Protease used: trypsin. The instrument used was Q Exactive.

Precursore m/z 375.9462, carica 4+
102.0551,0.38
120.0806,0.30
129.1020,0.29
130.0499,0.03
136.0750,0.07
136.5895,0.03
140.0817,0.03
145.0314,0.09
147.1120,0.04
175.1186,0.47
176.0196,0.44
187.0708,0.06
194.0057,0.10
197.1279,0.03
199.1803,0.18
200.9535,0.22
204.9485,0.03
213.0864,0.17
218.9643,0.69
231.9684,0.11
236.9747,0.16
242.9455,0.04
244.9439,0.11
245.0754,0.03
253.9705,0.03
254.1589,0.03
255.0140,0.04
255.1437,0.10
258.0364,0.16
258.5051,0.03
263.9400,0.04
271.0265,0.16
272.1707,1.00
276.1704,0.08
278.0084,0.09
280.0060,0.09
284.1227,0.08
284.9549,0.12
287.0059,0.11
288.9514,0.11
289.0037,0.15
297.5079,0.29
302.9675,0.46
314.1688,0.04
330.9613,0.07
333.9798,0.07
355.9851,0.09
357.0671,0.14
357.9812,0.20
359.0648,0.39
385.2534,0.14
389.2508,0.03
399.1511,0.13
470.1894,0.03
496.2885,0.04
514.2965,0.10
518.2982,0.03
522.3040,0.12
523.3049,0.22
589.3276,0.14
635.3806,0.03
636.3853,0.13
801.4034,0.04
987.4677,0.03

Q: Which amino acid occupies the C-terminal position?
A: That is arginine (R).

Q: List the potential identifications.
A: FKLEAPDADELPR
Reliability: secure, 99%

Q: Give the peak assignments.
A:
* 102.06 = Imm-E
* 120.08 = Imm-F
* 136.59 = y2(2+)
* 175.12 = y1
* 254.16 = y2-H2O
* 255.14 = y2-NH3
* 272.17 = y2
* 276.17 = b2
* 284.12 = int. APD
* 314.17 = int. LEA
* 385.25 = y3
* 389.25 = b3
* 399.15 = int. PDAD
* 496.29 = y4-H2O
* 514.30 = y4
* 518.30 = b4
* 589.33 = b5
* 801.40 = b7
* 987.47 = b9

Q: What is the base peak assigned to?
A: At m/z 272.1707: y2, corresponding to the last 2 residues (PR), charge 1+.

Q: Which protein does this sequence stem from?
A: Aconitate hydratase, mitochondrial (Aco2, Q99KI0, Mus musculus), residues 522 to 534.